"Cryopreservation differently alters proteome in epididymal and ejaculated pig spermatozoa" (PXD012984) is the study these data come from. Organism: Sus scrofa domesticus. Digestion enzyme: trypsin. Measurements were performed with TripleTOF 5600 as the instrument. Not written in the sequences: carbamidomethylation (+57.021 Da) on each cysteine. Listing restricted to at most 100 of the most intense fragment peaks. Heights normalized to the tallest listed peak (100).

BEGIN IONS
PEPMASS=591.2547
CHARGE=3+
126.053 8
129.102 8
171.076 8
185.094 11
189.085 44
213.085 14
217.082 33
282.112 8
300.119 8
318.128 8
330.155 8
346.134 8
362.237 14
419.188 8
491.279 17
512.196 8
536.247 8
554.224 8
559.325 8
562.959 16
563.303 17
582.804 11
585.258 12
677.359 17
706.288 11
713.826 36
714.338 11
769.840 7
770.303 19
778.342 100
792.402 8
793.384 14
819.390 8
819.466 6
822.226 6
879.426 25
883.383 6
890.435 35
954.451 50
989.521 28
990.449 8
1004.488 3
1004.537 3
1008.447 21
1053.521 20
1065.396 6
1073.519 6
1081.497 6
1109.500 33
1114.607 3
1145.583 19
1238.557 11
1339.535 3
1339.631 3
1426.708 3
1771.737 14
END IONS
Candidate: SEESTETESDWESKK, probability 99%
Calculated mass: 1770.7432 Da | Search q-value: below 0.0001 | Measured neutral mass: 1770.742 Da
Interpreted peaks: 778.342 (y13++), 189.085 (a2), 713.826 (y12++), 217.082 (b2), 1109.500 (y9), 879.426 (y7), 1008.447 (y8), 677.359 (y5), 491.279 (y4), 362.237 (y3), 585.258 (precursor-H2O+++), 1238.557 (y10), 129.102 (y1-H2O), 318.128 (a3), 792.402 (y6), 990.449 (y8-H2O), 769.840 (y13-NH3++)